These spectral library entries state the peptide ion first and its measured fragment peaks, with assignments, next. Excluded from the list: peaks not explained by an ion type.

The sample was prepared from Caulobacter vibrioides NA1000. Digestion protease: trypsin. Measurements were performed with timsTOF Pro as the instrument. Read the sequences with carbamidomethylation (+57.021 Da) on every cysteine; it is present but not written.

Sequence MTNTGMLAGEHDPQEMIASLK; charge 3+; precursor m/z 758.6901
(233.095,7) b2
(329.129,4) b3-H2O
(347.140,4) b3
(418.266,3) y4
(420.193,6) a4
(430.176,3) b4-H2O
(448.186,11) b4
(505.210,5) b5
(619.222,4) b6-NH3
(621.254,4) b12-NH3^2
(731.326,3) b7-H2O
(791.427,3) y7
(885.431,12) y16^2
(1016.544,18) y9
(1131.580,3) y10
(1258.519,5) b12
(1268.632,5) y11
(1454.696,20) y13
(1525.735,24) y14
(1638.819,22) y15
(1826.880,64) y17
(1927.929,40) y18
(2023.951,23) y19-H2O
(2041.969,100) y19
(2125.007,12) y20-H2O
(2143.017,60) y20
(2274.062,83) precursor
Certainty: almost certain

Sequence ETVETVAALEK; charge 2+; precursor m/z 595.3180
(203.100,11) a2
(231.098,22) b2
(312.154,37) b3-H2O
(389.240,15) y3
(460.282,20) y4
(522.277,10) y10-NH3^2
(531.308,49) y5
(542.244,23) b5-H2O
(630.380,31) y6
(731.435,100) y7
(860.470,96) y8
(959.534,24) y9
Certainty: almost certain

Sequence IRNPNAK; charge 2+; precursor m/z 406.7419
(212.101,7) NP internal
(253.165,31) b2-NH3
(270.191,25) b2
(356.240,22) a3
(367.207,10) b3-NH3
(384.234,82) b3
(398.228,9) precursor-NH3^2
(412.219,7) y4-NH3
(429.247,12) y4
(481.290,7) b4
(482.245,12) RNPN internal
(567.337,49) a5
(578.308,6) b5-NH3
(595.327,100) b5
(638.373,80) a6
(648.361,5) b6-H2O
(666.366,17) b6
(682.358,21) y6-NH3
(699.386,17) y6
(812.475,40) precursor
Certainty: almost certain

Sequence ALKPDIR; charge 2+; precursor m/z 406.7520
(288.201,100) y2
(306.177,4) y5-NH3^2
(326.170,8) PDI internal
(371.228,4) y6^2
(386.204,9) y3-NH3
(403.231,7) y3
(483.255,7) y4-NH3
(500.282,96) y4
(610.358,9) y5-H2O
(611.354,6) y5-NH3
(628.377,28) y5
(741.453,3) y6
Certainty: almost certain

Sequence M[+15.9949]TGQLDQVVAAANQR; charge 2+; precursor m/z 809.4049
(417.225,56) y3
(434.177,27) b4
(488.264,41) y4
(547.253,40) b5
(559.292,74) y5
(630.336,94) y6
(662.273,31) b6
(729.399,100) y7
(777.409,29) precursor-CH4SO^2
(800.896,38) precursor-NH3^2
(801.395,59) precursor-NH3^2 iso1
(828.474,36) y8
(872.389,33) b8-NH3
(988.470,38) b9
(1071.563,32) y10
(1072.566,32) y10 iso1
Certainty: almost certain